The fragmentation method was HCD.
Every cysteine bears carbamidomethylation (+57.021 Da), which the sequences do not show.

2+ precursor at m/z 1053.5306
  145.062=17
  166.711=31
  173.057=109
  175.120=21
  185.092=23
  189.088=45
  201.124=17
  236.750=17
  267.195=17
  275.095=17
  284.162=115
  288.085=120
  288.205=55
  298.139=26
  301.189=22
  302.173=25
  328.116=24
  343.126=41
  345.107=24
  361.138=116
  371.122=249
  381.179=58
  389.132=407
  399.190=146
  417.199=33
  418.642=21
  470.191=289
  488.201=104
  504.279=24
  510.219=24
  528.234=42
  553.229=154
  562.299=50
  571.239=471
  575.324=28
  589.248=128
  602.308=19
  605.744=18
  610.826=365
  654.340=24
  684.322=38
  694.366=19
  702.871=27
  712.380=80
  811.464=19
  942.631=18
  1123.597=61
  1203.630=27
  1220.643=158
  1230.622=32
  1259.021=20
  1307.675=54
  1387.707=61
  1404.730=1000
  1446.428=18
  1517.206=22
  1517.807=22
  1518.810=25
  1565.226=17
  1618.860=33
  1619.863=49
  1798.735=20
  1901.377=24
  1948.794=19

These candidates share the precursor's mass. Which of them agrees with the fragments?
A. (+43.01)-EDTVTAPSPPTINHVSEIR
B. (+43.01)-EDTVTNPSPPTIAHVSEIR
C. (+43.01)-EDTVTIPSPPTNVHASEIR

Option C.

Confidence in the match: very high
Marked peaks: a1+ = 145.062; b1+ = 173.057; y1+ = 175.120; int PS = 185.092; int TV = 201.124; int TVT-H2O = 284.162; b2+ = 288.085; y2+ = 288.205; int TVT = 302.173; a3+ = 361.138; b3-H2O+ = 371.122; b3+ = 389.132; int DTVT = 417.199; b4-H2O+ = 470.191; b4+ = 488.201; y4+ = 504.279; y10++ = 562.299; b5-H2O+ = 571.239; y5+ = 575.324; b5+ = 589.248; y11-NH3++ = 602.308; y11++ = 610.826; y12++ = 654.340; b6-H2O+ = 684.322; y6-H2O+ = 694.366; y13++ = 702.871; y6+ = 712.380; y10+ = 1123.597; y11-NH3+ = 1203.630; y11+ = 1220.643; y12+ = 1307.675; y13-NH3+ = 1387.707; y13+ = 1404.730; y14+ = 1517.807; y14+ M+1 = 1518.810; y15+ = 1618.860; y15+ M+1 = 1619.863